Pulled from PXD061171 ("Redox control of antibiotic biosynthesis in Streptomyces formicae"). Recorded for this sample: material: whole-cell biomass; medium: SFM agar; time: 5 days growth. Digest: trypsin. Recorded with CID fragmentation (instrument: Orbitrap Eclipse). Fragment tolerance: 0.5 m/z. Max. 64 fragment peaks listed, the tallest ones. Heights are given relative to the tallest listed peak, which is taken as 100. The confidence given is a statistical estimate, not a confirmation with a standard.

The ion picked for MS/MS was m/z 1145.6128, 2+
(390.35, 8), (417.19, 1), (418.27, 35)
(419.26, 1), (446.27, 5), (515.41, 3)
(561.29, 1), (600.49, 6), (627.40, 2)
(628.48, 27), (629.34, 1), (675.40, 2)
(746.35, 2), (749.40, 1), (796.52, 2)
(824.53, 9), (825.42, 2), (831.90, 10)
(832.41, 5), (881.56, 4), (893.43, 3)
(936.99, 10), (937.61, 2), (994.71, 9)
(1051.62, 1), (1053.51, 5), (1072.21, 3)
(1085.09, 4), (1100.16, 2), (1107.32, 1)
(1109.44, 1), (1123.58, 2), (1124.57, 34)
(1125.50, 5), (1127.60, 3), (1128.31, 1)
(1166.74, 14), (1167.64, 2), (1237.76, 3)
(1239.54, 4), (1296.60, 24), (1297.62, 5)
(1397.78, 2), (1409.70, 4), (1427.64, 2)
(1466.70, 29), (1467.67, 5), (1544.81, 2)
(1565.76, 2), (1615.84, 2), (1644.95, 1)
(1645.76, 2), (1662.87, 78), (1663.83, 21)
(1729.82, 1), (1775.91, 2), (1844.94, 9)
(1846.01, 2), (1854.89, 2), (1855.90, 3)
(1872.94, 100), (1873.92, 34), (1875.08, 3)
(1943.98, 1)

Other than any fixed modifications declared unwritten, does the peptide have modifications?
Yes. The peptide carries the following: a TMTpro tag on the N-terminus and carbamidomethylation on C11.

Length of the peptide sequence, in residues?
It contains 19 residues.

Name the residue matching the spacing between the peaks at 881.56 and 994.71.
Observed difference: 113.15. Matching residue: leucine or isoleucine (L/I). Residue mass: 113.08.

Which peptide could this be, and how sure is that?
(+304.21)-LPLPVGIGDAC(+57.02)FANDVTAR (high)

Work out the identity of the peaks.
390.35: a(1) | 418.27: b(1) | 419.26: b(1) 13C | 446.27: y(4) | 515.41: b(2) | 561.29: y(5) | 600.49: a(3) | 628.48: b(3) | 629.34: b(3) 13C | 675.40: y(6) | 746.35: y(7) | 796.52: a(5) | 824.53: b(5) | 825.42: b(5) 13C | 831.90: y(16)²⁺ | 881.56: b(6) | 893.43: y(8) | 936.99: y(18)²⁺ | 994.71: b(7) | 1053.51: y(9) | 1124.57: y(10) | 1125.50: y(10) 13C | 1166.74: b(9) | 1167.64: b(9) 13C | 1237.76: b(10) | 1239.54: y(11) | 1296.60: y(12) | 1297.62: y(12) 13C | 1397.78: b(11) | 1409.70: y(13) | 1466.70: y(14) | 1467.67: y(14) 13C | 1565.76: y(15) | 1615.84: b(13) | 1645.76: y(16)-NH3 | 1662.87: y(16) | 1663.83: y(16) 13C | 1844.94: b(15) | 1846.01: b(15) 13C | 1854.89: y(18)-H2O | 1855.90: y(18)-NH3 | 1872.94: y(18) | 1873.92: y(18) 13C

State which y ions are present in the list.
y4, y5, y6, y7, y8, y9, y10, y11, y12, y13, y14, y15, y16 and y18.

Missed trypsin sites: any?
Missed sites: 0.

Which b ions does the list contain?
b1, b2, b3, b5, b6, b7, b9, b10, b11, b13 and b15.

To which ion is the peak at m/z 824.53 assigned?
m/z 824.53 is due to b(5), that is, the first 5 residues (LPLPV), charge 1+.